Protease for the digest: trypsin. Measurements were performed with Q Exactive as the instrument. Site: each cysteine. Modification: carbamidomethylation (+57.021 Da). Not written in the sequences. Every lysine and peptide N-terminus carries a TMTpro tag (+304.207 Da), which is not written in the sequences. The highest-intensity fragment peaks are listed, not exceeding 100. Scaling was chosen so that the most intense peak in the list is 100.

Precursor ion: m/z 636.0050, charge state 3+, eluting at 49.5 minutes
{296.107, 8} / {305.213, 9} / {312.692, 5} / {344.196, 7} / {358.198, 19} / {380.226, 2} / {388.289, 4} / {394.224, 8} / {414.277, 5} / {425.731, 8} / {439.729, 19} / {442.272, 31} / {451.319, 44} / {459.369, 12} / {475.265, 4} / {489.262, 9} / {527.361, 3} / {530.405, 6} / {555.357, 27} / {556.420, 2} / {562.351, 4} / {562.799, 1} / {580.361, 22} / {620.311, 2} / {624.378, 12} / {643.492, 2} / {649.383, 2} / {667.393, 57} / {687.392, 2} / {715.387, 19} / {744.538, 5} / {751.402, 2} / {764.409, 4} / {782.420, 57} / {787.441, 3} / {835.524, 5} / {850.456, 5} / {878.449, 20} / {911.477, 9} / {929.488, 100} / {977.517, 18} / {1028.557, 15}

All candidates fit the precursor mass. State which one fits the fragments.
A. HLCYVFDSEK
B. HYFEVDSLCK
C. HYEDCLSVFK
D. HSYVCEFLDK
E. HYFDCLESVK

A
Counting the matched b and y ions gives 16 for A, 2 for B, 2 for C, 2 for D and 2 for E.

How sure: 99%
Assigned peaks:
451.319  y1 +K
580.361  y2 +E
667.393  y3 +S
782.420  y4 +D
929.488  y5 +F
1028.557  y6 +V
442.272  b1 +H
555.357  b2 +L
715.387  b3 +C
358.198  b3++
878.449  b4 +Y
439.729  b4++
977.517  b5 +V
489.262  b5++
562.799  b6++ +F
620.311  b7++ +D
562.351  y2-H2O
649.383  y3-H2O
764.409  y4-H2O
911.477  y5-H2O
414.277  a1
527.361  a2
687.392  a3
850.456  a4
305.213  whole tag